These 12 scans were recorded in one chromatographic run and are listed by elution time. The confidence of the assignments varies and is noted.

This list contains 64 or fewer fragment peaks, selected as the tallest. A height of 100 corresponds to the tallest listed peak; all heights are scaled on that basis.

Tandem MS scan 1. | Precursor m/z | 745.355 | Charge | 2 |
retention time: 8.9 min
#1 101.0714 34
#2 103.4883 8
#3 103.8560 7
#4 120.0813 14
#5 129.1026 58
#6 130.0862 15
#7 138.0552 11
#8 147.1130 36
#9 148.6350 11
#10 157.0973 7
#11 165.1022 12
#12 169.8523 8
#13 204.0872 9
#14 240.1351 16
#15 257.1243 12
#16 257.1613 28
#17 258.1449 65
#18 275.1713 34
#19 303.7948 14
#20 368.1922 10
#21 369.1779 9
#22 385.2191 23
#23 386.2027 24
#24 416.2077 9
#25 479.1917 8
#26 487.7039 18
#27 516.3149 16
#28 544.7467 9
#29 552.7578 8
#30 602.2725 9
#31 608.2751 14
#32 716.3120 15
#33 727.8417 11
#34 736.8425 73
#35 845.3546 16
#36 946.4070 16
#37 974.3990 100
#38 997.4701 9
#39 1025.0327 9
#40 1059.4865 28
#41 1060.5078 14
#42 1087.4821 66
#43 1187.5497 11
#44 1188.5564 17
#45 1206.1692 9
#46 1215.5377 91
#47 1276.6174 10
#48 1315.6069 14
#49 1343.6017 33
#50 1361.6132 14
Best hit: VC(+57.02)RGENEELQQK (0.90)
Peak assignments: 974.3990 (b8) | 1215.5377 (b10) | 736.8425 (precursor-17^2+) | 1087.4821 (b9) | 258.1449 (y2-17) | 129.1026 (y1-18) | 147.1130 (y1) | 101.0714 (imm(Q)) | 275.1713 (y2) | 1343.6017 (b11) | 257.1613 (y2-18) | 1059.4865 (a9) | 386.2027 (y3-17) | 385.2191 (y3-18) | 487.7039 (b8^2+) | 946.4070 (a8) | 845.3546 (b7) | 516.3149 (y4) | 130.0862 (y1-17) | 716.3120 (b6) | 608.2751 (b10^2+) | 1315.6069 (a11) | 257.1243 (int. QQ) | 1187.5497 (a10) | 602.2725 (b5) | 416.2077 (b3) | 479.1917 (b8-17^2+)

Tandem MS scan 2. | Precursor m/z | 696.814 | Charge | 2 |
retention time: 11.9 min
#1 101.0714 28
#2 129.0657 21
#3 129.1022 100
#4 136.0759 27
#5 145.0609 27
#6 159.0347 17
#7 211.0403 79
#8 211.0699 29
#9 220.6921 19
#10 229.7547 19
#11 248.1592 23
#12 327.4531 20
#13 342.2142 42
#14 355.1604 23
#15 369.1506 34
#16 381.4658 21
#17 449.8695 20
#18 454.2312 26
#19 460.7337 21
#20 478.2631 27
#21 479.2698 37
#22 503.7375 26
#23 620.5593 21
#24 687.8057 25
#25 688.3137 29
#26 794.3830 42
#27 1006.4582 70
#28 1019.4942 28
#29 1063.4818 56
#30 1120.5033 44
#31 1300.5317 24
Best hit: none found

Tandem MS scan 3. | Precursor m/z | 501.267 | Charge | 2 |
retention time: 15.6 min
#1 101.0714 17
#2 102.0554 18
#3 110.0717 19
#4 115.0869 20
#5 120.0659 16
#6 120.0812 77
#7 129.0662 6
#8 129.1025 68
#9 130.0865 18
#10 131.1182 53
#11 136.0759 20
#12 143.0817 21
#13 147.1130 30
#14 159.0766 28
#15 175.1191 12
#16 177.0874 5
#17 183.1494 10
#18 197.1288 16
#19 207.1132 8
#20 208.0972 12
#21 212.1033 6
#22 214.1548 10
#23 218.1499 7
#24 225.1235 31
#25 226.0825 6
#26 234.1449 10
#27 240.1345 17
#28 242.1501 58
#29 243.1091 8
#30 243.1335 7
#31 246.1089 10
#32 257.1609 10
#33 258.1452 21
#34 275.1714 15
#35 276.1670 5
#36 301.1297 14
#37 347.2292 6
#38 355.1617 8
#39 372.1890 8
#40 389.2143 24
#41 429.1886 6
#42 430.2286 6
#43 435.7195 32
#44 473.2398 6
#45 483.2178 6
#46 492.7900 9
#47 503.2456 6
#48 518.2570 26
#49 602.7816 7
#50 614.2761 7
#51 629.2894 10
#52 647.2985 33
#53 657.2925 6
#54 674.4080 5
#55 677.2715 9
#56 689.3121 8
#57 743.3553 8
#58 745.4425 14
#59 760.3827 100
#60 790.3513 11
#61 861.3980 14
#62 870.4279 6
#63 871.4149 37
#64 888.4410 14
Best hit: IQLEENQK (0.99)
Peak assignments: 760.3827 (y6) | 129.1025 (y1-18) | 242.1501 (b2) | 871.4149 (y7-17) | 647.2985 (y5) | 435.7195 (y7-18^2+) | 225.1235 (b2-17) | 147.1130 (y1) | 518.2570 (y4) | 389.2143 (y3) | 258.1452 (y2-17) | 130.0865 (y1-17) | 102.0554 (imm(E)) | 101.0714 (imm(Q)) | 275.1714 (y2) | 888.4410 (y7) | 257.1609 (y2-18) | 214.1548 (a2) | 629.2894 (y5-18) | 743.3553 (y6-17) | 243.1091 (int. NQ) | 372.1890 (y3-17) | 243.1335 (int. LE) | 870.4279 (y7-18)

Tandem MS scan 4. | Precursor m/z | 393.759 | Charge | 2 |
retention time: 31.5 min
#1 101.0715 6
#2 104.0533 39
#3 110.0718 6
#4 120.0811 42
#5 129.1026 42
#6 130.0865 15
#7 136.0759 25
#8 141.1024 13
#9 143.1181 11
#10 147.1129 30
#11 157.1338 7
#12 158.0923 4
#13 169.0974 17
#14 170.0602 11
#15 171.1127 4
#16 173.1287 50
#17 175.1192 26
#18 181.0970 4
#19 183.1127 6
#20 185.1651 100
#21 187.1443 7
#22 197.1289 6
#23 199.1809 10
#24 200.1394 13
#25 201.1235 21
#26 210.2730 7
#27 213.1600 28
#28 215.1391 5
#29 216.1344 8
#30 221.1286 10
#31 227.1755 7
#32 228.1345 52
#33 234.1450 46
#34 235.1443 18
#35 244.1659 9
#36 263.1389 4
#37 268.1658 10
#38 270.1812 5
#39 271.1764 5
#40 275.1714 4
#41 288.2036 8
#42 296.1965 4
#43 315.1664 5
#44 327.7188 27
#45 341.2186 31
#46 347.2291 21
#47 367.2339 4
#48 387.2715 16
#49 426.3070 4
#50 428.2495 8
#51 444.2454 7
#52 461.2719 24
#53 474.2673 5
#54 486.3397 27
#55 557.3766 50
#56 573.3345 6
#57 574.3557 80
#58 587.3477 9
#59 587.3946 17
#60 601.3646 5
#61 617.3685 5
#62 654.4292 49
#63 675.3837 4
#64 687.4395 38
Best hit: VLLNISK (0.95)
Peak assignments: 185.1651 (a2) | 574.3557 (y5) | 234.1450 (y2) | 129.1026 (y1-18) | 687.4395 (y6) | 341.2186 (int. LLN) | 147.1129 (y1) | 213.1600 (b2) | 461.2719 (y4) | 347.2291 (y3) | 130.0865 (y1-17) | 428.2495 (int. LNIS) | 216.1344 (y2-18) | 444.2454 (y4-17) | 315.1664 (int. NIS)

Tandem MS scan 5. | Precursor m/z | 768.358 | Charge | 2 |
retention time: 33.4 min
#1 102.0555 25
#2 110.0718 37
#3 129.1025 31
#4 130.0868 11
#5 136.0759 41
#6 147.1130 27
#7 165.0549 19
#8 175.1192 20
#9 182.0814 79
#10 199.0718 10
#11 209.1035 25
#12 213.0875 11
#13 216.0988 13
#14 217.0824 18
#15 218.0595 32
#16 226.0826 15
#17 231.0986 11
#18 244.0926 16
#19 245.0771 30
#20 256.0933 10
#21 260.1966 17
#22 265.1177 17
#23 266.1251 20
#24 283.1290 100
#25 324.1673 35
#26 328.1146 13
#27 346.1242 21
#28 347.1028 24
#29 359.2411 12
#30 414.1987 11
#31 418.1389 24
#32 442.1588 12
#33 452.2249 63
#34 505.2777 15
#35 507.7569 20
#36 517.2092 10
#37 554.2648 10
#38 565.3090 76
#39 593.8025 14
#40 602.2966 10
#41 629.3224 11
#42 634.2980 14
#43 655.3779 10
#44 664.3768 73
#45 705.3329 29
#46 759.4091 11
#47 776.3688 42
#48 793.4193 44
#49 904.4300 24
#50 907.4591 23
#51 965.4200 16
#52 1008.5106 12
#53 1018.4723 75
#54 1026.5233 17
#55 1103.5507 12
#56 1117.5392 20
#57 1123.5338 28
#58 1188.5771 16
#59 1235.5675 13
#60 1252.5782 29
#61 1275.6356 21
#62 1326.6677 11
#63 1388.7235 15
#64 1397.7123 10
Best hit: unassigned

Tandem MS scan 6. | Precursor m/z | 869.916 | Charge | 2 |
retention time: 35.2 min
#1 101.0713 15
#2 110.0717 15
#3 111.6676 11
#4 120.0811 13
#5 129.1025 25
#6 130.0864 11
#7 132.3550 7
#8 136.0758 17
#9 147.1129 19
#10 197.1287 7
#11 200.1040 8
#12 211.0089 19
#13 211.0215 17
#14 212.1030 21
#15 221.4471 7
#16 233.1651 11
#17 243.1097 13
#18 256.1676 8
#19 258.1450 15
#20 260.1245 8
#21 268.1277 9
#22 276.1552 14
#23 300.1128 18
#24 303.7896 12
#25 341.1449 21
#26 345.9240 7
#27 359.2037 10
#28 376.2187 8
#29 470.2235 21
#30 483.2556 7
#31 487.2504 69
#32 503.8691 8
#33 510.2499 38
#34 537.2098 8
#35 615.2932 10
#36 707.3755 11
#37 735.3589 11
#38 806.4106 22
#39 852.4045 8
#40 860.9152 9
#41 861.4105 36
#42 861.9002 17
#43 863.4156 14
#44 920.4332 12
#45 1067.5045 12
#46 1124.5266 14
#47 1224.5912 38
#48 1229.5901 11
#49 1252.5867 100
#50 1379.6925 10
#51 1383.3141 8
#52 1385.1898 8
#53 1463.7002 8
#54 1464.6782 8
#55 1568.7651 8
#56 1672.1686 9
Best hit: none found

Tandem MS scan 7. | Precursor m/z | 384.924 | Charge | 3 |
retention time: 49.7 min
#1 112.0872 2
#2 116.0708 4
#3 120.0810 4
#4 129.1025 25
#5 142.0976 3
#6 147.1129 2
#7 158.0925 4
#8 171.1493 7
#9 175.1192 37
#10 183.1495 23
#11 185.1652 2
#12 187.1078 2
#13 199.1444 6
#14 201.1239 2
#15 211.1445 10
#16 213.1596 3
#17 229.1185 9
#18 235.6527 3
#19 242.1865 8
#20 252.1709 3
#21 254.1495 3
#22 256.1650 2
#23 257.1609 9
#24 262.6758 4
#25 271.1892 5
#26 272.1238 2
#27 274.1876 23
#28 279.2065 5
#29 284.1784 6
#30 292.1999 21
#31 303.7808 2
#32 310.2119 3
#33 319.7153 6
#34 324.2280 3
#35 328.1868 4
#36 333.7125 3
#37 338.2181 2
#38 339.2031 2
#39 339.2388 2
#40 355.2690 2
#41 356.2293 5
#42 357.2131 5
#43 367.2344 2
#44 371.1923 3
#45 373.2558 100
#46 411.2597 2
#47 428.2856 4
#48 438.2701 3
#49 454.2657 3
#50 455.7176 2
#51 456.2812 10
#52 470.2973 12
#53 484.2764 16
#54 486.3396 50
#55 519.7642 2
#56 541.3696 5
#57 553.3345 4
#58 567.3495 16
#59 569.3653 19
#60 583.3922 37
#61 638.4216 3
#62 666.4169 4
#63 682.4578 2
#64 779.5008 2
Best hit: no reliable match

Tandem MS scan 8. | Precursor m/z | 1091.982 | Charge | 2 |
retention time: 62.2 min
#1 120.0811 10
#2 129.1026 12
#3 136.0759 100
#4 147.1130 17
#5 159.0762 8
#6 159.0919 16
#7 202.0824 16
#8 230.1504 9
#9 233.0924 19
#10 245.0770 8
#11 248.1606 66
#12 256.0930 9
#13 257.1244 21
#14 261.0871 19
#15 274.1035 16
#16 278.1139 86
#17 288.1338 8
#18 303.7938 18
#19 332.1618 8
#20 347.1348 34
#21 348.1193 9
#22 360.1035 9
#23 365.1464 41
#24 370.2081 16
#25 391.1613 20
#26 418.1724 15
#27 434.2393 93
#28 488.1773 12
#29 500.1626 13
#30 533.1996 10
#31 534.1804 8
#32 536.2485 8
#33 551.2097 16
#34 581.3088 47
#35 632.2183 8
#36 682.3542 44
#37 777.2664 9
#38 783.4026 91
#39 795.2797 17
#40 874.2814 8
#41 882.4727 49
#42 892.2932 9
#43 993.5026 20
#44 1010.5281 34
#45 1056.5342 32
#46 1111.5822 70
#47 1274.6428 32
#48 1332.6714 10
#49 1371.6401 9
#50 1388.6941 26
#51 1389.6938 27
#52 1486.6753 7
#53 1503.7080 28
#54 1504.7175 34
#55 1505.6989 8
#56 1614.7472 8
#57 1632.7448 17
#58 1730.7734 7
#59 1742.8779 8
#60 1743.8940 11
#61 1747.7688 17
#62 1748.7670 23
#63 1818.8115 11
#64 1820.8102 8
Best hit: unidentified

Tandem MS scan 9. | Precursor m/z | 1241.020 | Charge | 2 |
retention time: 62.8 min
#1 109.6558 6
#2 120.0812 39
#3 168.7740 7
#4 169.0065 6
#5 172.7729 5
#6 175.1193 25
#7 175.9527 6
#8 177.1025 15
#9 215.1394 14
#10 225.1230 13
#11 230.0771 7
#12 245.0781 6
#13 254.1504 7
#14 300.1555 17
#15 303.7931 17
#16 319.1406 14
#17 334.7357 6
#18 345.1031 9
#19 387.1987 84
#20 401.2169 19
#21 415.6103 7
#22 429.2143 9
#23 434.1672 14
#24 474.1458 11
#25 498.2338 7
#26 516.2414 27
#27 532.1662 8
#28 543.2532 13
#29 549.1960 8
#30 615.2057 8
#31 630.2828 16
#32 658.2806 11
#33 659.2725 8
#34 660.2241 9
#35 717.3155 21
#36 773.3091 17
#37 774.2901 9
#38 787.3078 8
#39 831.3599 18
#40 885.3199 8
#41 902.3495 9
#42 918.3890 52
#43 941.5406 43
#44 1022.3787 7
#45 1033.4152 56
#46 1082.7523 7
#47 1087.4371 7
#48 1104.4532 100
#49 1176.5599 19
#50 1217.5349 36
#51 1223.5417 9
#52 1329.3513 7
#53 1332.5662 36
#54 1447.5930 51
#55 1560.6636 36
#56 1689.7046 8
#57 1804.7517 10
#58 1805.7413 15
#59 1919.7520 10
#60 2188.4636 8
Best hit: no peptide assigned

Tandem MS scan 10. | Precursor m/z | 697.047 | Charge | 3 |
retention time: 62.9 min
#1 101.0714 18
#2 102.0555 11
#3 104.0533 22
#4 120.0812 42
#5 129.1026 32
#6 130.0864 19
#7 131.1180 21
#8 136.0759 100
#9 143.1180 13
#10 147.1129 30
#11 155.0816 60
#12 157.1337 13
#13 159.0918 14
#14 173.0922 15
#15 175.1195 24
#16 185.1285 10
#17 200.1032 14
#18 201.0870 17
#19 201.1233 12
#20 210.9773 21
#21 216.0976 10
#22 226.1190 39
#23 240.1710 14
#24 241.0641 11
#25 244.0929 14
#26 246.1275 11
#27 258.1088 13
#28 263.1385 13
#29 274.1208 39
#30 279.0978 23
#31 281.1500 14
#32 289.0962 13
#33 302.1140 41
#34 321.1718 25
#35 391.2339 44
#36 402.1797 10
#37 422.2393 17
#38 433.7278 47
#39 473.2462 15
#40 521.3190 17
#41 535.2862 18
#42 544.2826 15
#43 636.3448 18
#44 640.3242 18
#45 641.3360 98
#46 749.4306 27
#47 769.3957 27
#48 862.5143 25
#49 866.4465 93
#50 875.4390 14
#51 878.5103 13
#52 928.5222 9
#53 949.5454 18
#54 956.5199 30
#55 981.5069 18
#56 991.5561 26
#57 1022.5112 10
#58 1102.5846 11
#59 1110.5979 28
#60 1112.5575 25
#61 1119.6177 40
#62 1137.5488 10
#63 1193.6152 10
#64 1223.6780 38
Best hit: no reliable match

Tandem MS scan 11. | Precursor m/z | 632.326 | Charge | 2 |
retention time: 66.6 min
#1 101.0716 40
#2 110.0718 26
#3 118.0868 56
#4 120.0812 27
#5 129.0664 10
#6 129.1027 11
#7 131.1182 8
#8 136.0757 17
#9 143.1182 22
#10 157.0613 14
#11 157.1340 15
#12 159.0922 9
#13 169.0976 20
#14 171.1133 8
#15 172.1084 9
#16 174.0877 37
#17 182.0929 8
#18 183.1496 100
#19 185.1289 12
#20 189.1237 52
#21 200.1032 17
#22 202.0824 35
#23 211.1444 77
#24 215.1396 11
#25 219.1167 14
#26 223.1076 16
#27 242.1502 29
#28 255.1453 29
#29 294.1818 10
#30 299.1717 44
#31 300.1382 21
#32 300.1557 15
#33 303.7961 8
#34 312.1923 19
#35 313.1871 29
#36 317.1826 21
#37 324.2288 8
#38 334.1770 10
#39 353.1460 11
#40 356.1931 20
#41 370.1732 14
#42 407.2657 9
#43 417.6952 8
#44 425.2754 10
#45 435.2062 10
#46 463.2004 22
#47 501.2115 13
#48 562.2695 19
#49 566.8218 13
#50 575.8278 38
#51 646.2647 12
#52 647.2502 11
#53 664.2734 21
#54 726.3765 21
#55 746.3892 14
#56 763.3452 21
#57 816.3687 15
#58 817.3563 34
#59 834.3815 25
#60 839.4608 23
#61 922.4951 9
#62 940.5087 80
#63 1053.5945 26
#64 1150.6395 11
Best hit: no confident match

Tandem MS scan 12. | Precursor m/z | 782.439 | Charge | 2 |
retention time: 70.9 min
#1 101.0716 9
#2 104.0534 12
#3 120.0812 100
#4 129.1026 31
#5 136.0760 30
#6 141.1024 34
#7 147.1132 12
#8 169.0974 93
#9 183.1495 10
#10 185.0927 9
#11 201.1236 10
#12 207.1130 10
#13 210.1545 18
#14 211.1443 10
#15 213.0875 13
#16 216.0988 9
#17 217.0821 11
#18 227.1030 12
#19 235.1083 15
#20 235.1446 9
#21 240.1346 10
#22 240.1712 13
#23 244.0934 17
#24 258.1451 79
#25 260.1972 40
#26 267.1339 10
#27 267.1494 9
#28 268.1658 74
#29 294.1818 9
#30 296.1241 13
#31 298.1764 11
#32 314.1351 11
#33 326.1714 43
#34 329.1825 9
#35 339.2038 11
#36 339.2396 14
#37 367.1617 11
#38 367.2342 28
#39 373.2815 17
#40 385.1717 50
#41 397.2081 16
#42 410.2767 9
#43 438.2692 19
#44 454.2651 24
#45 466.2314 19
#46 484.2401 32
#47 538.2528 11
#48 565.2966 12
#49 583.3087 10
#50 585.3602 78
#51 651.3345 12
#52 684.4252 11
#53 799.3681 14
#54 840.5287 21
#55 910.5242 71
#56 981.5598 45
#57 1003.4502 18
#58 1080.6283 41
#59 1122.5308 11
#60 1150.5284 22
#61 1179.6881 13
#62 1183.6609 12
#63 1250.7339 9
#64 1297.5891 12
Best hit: unknown

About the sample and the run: Species sampled: Actinia fragacea. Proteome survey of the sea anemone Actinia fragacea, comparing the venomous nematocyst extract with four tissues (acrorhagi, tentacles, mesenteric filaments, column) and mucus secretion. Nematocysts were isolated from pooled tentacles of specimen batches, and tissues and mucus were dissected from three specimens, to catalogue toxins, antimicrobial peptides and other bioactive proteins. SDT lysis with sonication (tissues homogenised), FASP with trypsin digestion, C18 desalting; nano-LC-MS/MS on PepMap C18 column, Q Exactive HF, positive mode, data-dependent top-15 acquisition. The sample: extract: SDT buffer protein extract, trypsin digest. The protease here was trypsin. Spectra were recorded on Q Exactive HF using HCD fragmentation.